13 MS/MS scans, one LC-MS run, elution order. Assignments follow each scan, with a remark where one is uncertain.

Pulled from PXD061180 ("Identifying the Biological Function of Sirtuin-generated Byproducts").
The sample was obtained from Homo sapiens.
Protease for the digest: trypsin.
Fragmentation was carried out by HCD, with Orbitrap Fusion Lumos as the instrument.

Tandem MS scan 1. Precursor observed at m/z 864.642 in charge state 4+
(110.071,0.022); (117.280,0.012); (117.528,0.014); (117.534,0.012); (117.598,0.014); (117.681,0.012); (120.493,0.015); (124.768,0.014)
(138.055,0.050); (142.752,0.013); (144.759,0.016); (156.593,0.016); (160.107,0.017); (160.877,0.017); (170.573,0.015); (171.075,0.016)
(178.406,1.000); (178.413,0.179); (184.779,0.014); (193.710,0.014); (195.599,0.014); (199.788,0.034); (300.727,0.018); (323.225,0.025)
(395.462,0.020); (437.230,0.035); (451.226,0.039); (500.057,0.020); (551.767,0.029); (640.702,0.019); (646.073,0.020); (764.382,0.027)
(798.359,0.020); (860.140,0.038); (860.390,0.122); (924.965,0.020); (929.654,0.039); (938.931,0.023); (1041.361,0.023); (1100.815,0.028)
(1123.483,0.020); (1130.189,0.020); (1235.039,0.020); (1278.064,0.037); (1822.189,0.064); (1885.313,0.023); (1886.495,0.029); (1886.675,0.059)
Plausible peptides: no peptide assigned

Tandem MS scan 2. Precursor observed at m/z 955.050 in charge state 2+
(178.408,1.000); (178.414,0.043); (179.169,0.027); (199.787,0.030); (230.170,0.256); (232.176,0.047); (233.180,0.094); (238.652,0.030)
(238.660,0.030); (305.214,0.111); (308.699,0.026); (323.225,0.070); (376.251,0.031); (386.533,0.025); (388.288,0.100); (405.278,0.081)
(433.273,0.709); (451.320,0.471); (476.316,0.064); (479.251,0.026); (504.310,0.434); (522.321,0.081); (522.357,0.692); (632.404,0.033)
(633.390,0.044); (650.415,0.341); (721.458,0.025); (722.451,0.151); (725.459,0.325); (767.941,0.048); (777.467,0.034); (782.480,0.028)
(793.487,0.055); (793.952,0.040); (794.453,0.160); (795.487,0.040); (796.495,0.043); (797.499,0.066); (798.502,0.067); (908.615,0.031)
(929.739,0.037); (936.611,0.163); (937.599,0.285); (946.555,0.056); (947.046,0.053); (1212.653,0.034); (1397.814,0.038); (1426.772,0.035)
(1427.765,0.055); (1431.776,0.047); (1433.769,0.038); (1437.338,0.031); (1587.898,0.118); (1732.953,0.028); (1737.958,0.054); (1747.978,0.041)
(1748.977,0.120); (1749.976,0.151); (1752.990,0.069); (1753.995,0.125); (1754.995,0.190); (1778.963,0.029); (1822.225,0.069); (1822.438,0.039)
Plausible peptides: no peptide assigned

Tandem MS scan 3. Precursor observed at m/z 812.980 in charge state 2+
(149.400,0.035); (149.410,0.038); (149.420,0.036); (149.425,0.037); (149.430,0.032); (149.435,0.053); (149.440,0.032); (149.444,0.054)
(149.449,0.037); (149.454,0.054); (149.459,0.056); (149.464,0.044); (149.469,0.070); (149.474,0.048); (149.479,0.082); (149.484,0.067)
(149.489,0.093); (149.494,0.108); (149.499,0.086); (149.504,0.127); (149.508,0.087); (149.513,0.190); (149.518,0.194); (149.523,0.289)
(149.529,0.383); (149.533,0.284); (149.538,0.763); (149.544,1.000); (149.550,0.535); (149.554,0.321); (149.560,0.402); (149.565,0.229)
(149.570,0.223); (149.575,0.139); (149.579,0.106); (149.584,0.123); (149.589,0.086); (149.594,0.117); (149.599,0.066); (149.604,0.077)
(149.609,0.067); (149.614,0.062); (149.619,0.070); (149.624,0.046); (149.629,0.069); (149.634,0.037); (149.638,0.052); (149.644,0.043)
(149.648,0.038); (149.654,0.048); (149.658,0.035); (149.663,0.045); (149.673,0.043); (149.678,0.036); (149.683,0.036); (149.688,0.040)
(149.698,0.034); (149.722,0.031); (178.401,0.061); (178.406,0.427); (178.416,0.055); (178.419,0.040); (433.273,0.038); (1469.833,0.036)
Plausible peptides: no peptide assigned

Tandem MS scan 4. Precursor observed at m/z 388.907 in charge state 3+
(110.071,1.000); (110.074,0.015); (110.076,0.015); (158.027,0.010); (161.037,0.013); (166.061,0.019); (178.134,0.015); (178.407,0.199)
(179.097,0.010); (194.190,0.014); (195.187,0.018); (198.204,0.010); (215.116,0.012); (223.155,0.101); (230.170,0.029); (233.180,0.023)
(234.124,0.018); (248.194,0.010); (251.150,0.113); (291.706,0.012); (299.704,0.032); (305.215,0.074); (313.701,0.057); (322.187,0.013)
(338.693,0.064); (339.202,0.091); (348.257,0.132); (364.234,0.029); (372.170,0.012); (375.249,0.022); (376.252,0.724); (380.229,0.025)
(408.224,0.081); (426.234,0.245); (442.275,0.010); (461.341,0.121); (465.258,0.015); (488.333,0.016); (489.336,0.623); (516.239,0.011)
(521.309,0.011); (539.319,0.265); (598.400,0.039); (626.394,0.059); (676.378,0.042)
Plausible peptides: no reliable match

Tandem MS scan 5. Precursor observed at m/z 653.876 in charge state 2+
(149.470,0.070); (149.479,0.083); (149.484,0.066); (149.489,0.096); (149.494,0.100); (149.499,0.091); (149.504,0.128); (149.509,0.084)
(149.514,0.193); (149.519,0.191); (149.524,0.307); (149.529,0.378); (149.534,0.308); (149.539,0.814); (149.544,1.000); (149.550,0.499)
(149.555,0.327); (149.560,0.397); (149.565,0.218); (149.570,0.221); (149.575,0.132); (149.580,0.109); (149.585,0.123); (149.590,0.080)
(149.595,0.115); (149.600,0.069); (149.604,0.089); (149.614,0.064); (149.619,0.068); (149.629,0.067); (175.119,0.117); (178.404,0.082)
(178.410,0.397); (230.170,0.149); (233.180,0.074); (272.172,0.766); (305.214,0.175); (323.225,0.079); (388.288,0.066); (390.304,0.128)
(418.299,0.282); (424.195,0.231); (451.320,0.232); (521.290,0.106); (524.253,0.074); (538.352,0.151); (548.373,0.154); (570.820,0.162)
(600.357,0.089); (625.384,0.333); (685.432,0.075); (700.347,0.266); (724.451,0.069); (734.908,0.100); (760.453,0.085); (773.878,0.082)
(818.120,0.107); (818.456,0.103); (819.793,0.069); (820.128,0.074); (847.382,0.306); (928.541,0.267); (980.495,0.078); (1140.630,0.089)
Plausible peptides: unidentified

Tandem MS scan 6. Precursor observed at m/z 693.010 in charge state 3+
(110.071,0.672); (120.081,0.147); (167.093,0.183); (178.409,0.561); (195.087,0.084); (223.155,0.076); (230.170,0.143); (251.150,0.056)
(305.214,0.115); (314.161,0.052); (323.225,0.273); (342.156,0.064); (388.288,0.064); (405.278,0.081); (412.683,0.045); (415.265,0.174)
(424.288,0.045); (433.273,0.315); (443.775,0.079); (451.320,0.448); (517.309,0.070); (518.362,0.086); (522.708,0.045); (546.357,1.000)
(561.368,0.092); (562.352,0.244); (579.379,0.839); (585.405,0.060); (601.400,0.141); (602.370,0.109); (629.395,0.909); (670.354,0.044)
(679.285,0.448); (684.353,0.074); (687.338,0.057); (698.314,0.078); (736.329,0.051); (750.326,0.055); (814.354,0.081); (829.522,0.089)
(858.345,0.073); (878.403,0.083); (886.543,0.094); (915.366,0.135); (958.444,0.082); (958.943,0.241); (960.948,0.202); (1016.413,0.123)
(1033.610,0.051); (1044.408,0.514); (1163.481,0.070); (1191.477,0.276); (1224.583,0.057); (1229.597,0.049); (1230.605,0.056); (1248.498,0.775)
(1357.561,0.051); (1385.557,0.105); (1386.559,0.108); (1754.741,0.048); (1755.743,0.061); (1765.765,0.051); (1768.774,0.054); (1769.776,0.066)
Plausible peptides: no peptide assigned

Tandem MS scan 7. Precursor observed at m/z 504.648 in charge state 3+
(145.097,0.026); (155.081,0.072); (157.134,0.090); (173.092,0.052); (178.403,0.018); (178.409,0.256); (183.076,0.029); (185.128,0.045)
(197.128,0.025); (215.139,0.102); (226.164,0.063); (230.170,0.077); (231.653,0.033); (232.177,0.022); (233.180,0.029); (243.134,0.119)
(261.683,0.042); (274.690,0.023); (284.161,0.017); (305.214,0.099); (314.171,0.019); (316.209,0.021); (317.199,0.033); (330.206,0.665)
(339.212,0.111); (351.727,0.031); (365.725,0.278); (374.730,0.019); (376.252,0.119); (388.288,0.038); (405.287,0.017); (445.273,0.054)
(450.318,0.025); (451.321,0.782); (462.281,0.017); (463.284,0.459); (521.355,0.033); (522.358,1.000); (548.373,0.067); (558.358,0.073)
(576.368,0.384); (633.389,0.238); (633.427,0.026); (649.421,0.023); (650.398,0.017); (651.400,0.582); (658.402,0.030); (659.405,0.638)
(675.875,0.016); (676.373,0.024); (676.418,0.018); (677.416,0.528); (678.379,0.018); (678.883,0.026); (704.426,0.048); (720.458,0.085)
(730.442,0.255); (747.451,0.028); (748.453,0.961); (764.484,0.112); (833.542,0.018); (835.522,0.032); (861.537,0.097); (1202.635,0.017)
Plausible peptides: {"(tmtpro)-ASITALEAK(tmtpro)": "98%"}
Intensity explained: 79%
Bonds covered: 8 of 8
Protein: Myosin-9 (MYH9, P35579)
Location: 1807-1815
Order taken from the database: none
Fragment matches:
* 522.358 = y_2
* 748.453 = b_5
* 451.321 = y_1
* 659.405 = b_4-H2O
* 651.400 = y_3
* 677.416 = b_4
* 463.284 = b_2
* 576.368 = b_3
* 730.442 = b_5-H2O
* 633.389 = y_3-H2O
* 243.134 = int. LE
* 376.252 = b_1
* 764.484 = y_4
* 215.139 = int. IT
* 305.214 = whole tag
* 861.537 = b_6
* 157.134 = int. AL-CO
* 720.458 = a_5
* 558.358 = b_3-H2O
* 155.081 = int. TA-H2O
* 548.373 = a_3
* 226.164 = y_1^2
* 445.273 = b_2-H2O
* 173.092 = int. TA
* 185.128 = int. AL
* 261.683 = y_2^2
* 317.199 = y_3-H2O^2
* 835.522 = y_5
* 747.451 = y_4-NH3
* 145.097 = int. TA-CO
* 197.128 = int. IT-H2O
* 649.421 = a_4
* 314.171 = int. ALE
* 833.542 = a_6

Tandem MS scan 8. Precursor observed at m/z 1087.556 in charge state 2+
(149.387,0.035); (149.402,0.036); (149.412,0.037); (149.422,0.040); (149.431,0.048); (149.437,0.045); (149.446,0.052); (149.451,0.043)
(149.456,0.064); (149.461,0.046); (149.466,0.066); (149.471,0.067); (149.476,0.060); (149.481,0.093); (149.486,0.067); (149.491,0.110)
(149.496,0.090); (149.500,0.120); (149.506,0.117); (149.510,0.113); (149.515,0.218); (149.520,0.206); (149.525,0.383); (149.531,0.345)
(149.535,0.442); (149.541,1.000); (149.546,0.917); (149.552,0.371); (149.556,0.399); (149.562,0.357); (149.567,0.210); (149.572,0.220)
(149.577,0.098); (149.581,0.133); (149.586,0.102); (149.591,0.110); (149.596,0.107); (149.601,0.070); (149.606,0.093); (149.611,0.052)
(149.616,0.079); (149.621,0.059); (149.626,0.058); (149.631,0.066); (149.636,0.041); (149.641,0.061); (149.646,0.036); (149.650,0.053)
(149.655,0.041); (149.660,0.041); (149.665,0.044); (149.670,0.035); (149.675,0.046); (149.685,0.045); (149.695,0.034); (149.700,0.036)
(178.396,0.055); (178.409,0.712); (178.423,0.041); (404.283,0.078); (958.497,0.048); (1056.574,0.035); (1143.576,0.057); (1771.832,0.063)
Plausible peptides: {"(tmtpro)-VYTFTDNAPSPSIGSASR": "50%"}
Fragment matches:
* 404.283 = b_1
* 1143.576 = y_12
* 958.497 = y_10

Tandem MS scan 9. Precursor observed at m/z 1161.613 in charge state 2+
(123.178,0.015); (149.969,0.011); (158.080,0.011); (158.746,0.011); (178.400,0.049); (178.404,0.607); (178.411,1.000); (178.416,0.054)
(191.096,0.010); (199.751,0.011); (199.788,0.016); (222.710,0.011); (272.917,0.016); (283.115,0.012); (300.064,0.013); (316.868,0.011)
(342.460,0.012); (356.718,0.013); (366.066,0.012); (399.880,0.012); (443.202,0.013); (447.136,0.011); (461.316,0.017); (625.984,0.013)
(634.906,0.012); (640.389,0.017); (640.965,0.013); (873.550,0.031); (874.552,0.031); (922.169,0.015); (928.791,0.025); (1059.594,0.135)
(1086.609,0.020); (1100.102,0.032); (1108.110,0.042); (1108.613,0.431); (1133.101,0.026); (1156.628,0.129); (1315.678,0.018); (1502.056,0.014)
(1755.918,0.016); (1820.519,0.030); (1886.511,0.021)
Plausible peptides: none found

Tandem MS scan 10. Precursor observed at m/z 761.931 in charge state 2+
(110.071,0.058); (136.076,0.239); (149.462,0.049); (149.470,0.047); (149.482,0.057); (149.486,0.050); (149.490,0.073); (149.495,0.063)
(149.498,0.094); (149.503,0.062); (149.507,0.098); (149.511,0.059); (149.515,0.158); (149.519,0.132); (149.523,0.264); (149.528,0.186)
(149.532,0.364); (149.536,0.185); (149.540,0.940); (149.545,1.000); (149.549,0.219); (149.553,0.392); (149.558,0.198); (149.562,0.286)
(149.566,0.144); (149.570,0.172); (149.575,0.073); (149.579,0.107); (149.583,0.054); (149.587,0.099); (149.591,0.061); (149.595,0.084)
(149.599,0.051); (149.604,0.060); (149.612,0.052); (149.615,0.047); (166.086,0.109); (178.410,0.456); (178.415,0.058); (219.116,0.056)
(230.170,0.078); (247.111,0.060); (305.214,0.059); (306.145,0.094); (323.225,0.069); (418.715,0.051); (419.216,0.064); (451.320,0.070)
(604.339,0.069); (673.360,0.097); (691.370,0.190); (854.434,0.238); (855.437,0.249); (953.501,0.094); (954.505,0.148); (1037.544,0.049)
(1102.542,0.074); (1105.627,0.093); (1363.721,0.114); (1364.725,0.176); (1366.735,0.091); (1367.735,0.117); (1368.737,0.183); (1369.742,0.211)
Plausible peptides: no confident match

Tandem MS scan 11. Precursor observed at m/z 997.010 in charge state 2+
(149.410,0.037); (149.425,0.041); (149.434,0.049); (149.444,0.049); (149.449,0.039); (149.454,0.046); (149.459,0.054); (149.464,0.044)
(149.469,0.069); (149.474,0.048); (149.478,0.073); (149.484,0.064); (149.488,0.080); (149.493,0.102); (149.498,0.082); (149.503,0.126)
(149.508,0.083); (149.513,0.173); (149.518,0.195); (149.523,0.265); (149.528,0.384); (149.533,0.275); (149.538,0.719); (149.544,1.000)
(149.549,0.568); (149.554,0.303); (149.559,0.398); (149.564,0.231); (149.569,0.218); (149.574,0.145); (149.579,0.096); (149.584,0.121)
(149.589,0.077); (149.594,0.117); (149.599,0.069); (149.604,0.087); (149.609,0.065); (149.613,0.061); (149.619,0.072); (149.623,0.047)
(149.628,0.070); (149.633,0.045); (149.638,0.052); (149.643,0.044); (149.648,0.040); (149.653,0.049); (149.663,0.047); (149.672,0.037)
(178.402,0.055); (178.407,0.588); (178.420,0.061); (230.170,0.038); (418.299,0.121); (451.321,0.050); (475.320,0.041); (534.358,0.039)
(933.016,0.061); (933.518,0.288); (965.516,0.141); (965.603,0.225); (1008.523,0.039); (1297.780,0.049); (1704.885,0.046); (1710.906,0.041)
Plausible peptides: unidentified

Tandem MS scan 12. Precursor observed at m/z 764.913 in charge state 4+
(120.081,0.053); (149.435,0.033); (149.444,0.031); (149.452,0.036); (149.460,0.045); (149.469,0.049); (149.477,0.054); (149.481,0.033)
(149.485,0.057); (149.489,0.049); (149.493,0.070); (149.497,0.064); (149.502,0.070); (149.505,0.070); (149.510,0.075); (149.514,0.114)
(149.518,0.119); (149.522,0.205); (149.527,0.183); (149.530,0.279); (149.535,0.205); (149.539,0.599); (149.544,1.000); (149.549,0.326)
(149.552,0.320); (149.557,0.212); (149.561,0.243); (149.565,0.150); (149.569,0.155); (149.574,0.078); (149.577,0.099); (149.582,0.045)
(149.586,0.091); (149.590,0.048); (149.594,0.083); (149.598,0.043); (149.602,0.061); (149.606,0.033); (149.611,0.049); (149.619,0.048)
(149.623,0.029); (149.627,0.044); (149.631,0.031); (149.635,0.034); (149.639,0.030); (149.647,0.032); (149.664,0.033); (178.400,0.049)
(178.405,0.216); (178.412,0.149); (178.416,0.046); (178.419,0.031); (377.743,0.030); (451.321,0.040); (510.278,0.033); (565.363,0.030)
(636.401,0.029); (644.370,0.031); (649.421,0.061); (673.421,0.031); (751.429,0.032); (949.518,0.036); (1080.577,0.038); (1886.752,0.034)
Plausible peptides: {"(tmtpro)-LAAEAGNVTRPPTDLSFNFDANK(tmtpro)": "85%"}
Intensity explained: 4%
Bonds covered: 6 of 22
Protein: Dystrobrevin beta (DTNB, O60941)
Location: 412-434
Order taken from the database: L1-R10, P11-S16, F17-F19
Fragment matches:
* 120.081 = Imm-F
* 451.321 = y_1
* 949.518 = b_16^2
* 751.429 = y_4
* 644.370 = b_10^2
* 565.363 = y_2
* 636.401 = y_3

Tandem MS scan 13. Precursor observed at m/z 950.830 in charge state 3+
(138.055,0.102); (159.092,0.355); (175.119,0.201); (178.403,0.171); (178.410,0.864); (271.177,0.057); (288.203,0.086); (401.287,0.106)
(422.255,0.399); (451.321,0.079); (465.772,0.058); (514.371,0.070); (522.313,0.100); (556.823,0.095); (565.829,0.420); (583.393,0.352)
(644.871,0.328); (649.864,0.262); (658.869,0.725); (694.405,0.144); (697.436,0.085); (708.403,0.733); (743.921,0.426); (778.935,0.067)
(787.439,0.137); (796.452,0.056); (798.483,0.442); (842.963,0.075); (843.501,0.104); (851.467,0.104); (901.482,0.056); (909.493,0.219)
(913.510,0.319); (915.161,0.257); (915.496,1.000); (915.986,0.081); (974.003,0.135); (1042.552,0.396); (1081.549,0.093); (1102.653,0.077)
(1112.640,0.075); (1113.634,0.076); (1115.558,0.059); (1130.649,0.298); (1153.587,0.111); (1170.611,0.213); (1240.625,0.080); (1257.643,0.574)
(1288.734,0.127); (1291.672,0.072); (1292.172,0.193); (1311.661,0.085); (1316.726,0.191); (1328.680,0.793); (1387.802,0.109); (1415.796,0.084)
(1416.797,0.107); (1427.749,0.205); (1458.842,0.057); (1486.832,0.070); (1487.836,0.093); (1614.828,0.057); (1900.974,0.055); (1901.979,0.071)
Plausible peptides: unidentified